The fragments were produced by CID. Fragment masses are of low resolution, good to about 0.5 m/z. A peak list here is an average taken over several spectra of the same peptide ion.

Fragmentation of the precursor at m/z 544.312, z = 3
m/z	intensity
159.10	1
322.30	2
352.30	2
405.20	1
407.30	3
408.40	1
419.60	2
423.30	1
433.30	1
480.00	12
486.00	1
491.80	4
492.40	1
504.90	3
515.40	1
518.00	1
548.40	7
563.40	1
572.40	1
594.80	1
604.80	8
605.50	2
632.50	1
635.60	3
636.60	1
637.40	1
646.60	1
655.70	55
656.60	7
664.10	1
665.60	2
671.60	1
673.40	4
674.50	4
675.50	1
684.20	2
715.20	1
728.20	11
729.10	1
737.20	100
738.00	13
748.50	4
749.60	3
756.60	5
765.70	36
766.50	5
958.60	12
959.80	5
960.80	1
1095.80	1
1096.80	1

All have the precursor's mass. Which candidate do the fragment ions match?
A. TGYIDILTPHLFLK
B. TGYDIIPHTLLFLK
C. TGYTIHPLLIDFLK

Answer: C

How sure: 99%
Peak annotations: y3 = 407.30, y5 = 635.60, y6 = 748.50, y8 = 958.60, y8^2+ = 480.00, y9^2+ = 548.40, y10^2+ = 604.80, y11^2+ = 655.70, y12^2+ = 737.20, y12^3+ = 491.80, y13^2+ = 765.70, b6 = 673.40, y12-18^2+ = 728.20, y13-18^2+ = 756.60, y3 13C = 408.40, y5 13C = 636.60